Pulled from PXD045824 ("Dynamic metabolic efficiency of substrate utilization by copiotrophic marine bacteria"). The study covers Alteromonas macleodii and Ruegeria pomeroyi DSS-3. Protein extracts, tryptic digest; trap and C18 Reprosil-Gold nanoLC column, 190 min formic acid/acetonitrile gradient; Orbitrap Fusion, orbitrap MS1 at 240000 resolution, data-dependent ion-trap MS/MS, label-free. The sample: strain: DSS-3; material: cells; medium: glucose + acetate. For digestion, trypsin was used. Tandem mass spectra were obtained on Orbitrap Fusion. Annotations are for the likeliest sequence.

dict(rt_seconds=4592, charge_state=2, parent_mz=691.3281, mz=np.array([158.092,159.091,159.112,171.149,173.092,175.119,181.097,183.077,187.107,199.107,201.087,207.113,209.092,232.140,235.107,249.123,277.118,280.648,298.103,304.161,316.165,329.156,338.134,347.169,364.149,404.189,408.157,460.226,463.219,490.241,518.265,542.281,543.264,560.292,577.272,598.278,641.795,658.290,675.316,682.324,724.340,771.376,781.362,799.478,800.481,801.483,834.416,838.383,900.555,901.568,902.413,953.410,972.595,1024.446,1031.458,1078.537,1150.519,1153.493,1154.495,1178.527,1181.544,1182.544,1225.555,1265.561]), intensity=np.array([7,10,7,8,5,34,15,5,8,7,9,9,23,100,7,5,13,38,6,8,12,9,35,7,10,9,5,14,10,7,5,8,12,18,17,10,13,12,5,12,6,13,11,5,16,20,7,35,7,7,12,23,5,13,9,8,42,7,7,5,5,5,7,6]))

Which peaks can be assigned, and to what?
175.119 y1, 232.140 y2, 347.169 y3, 560.292 y5, 675.316 y6, 460.226 y8²⁺, 598.278 y10²⁺, 641.795 y11²⁺, 187.107 b2, 463.219 b4, 1150.519 b10, 158.092 y1-NH3, 329.156 y3-H2O, 542.281 y5-H2O, 543.264 y5-NH3, 658.290 y6-NH3, 771.376 y7-NH3, 902.413 y8-NH3, 1031.458 y9-NH3, 1178.527 y10-NH3, 1265.561 y11-NH3, 316.165 b3-H2O, 159.112 a2, 682.324 precursor-H2O²⁺, 207.113 SF-CO internal, 235.107 SF internal, 249.123 FE-CO internal, 277.118 FE internal, 364.149 SFE internal, 408.157 FEM internal

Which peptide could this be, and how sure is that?
#1 VSFEMLDGRDGR, probability 0.99
Further peaks fit a co-eluting peptide: EPEADGGFSWER/2 at m/z 690.30, with 304.161 y2, 490.241 y3, 577.272 y4, 724.340 y5, 781.362 y6, 838.383 y7, 953.410 y8, 1024.446 y9, 1153.493 y10